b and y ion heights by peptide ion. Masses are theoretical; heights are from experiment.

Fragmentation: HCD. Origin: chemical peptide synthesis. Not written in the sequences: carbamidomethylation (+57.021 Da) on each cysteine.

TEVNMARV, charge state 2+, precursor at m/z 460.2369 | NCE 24
118.086 3 y1
231.098 76 b2
274.187 3 y2
330.166 10 b3
345.192 5 y6^2+
345.224 9 y3
401.697 5 b7^2+
409.713 2 y7^2+
444.209 3 b4
476.265 13 y4
575.249 2 b5
590.308 55 y5
689.376 100 y6
818.419 5 y7

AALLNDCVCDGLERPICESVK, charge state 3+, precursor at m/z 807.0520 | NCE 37
143.081 41 b2
147.113 47 y1
246.181 18 y2
256.166 100 b3
333.213 26 y3
369.250 3 b4
462.256 9 y4
494.766 2 y8^2+
598.320 2 b6
622.286 18 y5
644.340 33 y11^2+
701.853 7 y12^2+
781.869 28 y13^2+
831.403 18 y14^2+
832.423 23 y7
911.418 19 y15^2+
968.932 12 y16^2+
988.524 13 y8
1017.449 8 b9
1025.953 18 y17^2+
1082.495 5 y18^2+
1117.567 7 y9
1287.673 27 y11
1402.699 13 y12
1562.730 20 y13
1661.799 4 y14

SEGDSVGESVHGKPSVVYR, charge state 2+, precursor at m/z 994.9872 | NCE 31
175.119 14 y1
217.082 8 b2
274.103 5 b3
338.182 8 y2
389.130 8 b4
437.251 11 y3
476.162 5 b5
521.793 14 y9^2+
536.319 3 y4
575.231 3 b6
614.844 8 y11^2+
623.351 3 y5
679.365 5 y12^2+
707.875 27 y13^2+
720.404 100 y6
757.410 14 y14^2+
761.295 5 b8
800.926 43 y15^2+
848.327 5 b9
848.499 16 y7
858.439 5 y16^2+
886.950 22 y17^2+
905.520 70 y8
1042.579 70 y9
1084.454 24 b11
1228.680 30 y11
1269.571 30 b13
1357.722 5 y12
1414.744 43 y13
1513.812 3 y14
1814.856 3 b18

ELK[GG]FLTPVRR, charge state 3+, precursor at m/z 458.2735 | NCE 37
175.119 27 y1
264.174 22 y4^2+
314.698 17 y5^2+
331.220 2 y2
371.240 36 y6^2+
430.288 2 y3
444.774 100 y7^2+
485.272 2 b3
527.341 19 y4
565.843 16 y8^2+
622.385 2 y9^2+
628.389 8 y5
741.473 3 y6
888.541 1 y7

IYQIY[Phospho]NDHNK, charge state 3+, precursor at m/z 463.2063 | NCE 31
147.113 62 y1
261.156 76 y2
277.155 30 b2
398.215 61 y3
405.213 30 b3
435.661 35 y6^2+
492.203 42 y7^2+
513.242 30 y4
556.232 5 y8^2+
627.284 45 y5
637.764 17 y9^2+
761.327 4 b5
870.314 100 y6
983.398 98 y7

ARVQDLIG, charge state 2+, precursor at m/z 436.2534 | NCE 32
189.123 9 y2
228.146 3 b2
285.653 4 b5^2+
327.214 1 b3
455.272 4 b4
570.299 100 b5
683.383 55 b6

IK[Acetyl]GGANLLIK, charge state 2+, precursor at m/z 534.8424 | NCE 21
147.113 4 y1
260.197 5 y2
284.197 54 b2
341.218 3 b3
373.281 1 y3
405.248 3 b8^2+
478.300 42 y9^2+
696.404 2 b7
728.466 5 y7
785.488 100 y8
809.488 4 b8
922.572 3 b9
955.594 7 y9

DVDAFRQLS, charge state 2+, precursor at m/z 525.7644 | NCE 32
106.050 4 y1
215.103 30 b2
219.134 3 y2
330.130 17 b3
401.167 4 b4
503.294 12 y4
650.362 27 y5
704.336 6 b6
721.399 31 y6
832.395 16 b7
836.426 100 y7
945.479 4 b8

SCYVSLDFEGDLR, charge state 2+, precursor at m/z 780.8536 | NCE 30
175.119 6 y1
248.070 59 b2
288.203 40 y2
411.133 42 b3
460.251 10 y4
510.202 5 b4
589.294 7 y5
597.234 1 b5
736.362 27 y6
851.389 37 y7
964.473 22 y8
1051.505 100 y9
1150.574 37 y10
1313.637 30 y11

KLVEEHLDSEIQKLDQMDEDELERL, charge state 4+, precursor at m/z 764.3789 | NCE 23
368.703 33 b6^2+
425.245 67 b7^2+
482.759 67 b8^2+
593.316 67 b15^3+
659.372 33 y5
711.367 33 b12^2+
718.025 67 b18^3+
736.399 33 b6
774.399 67 y6
903.442 67 y7
938.443 100 y23^3+
976.138 100 y24^3+
1018.469 33 y8
1103.513 67 y18^2+

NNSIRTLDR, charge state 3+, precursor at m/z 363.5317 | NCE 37
175.119 100 y1
202.119 2 y3^2+
229.093 3 b2
290.146 45 y2
330.693 49 y5^2+
387.235 28 y6^2+
403.230 21 y3
430.751 15 y7^2+
487.773 7 y8^2+
504.278 36 y4

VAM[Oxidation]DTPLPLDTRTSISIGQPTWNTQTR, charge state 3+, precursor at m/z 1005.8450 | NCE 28
171.113 14 b2
175.119 14 y1
276.167 3 y2
318.148 14 b3
433.175 17 b4
502.251 17 y8^2+
534.223 25 b5
619.316 8 y5
631.276 6 b6
744.360 8 b7
805.395 11 y6
906.443 8 y7
954.496 3 b9
974.006 67 y17^2+
1003.496 69 y8
1007.020 56 b19^2+
1031.519 11 y18^2+
1131.554 8 y9
1136.588 58 y20^2+
1188.576 25 y10
1241.656 100 y22^2+
1292.180 17 y23^2+
1301.660 6 y11
1349.693 8 y24^2+
1388.692 6 y12

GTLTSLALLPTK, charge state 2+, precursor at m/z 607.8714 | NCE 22
147.113 4 y1
159.076 7 b2
248.160 3 y2
272.160 7 b3
345.213 100 y3
373.208 26 b4
458.297 60 y4
460.240 6 b5
472.295 4 y9^2+
528.837 17 y10^2+
571.381 27 y5
573.324 10 b6
642.419 52 y6
644.361 9 b7
755.503 28 y7
757.445 17 b8
842.535 45 y8
870.529 14 b9
943.582 41 y9
1056.666 8 y10